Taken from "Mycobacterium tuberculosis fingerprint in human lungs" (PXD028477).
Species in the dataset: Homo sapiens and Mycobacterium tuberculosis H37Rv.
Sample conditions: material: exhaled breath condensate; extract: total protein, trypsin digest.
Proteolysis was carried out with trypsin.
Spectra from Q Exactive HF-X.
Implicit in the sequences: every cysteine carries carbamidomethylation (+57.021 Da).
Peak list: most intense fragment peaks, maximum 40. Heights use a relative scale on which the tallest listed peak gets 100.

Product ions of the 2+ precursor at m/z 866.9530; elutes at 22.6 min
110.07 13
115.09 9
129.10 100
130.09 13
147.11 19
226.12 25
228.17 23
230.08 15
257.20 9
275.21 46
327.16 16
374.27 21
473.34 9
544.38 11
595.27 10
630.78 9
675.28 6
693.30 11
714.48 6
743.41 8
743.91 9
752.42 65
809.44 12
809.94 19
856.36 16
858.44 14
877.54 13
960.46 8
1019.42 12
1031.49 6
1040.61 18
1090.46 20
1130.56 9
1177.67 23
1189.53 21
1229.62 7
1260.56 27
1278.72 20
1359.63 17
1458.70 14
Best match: DNPQTHYYAVAVVKK (confidence 99%)
Chemical formula: C79H121N21O23
Monoisotopic mass: 1731.8944 Da
Matched intensity: 95%
Cleavages seen: 13 of 14
Source protein: Serotransferrin (TF, Q29443)
Location: 107-121
Species: Bos taurus
Residues whose order the peaks leave open: P3-Q4
Interpreted peaks:
147.11: y(1)
275.21: y(2)
374.27: y(3)
473.34: y(4)
544.38: y(5)
714.48: y(7)
877.54: y(8)
1040.61: y(9)
1177.67: y(10)
1278.72: y(11)
752.42: y(13)(2+)
809.44: y(14)(2+)
230.08: b(2)
693.30: b(6)
856.36: b(7)
1019.42: b(8)
1090.46: b(9)
1189.53: b(10)
595.27: b(10)(2+)
1260.56: b(11)
630.78: b(11)(2+)
1359.63: b(12)
1458.70: b(13)
129.10: y(1)-H2O
130.09: y(1)-NH3
257.20: y(2)-H2O
743.41: y(13)-H2O(2+)
675.28: b(6)-H2O
858.44: prec-NH3(2+)
226.12: internal-PQ
228.17: internal-VK
327.16: internal-PQT
110.07: H immonium
743.91: y(13)-H2O(2+) iso1
809.94: y(14)(2+) iso1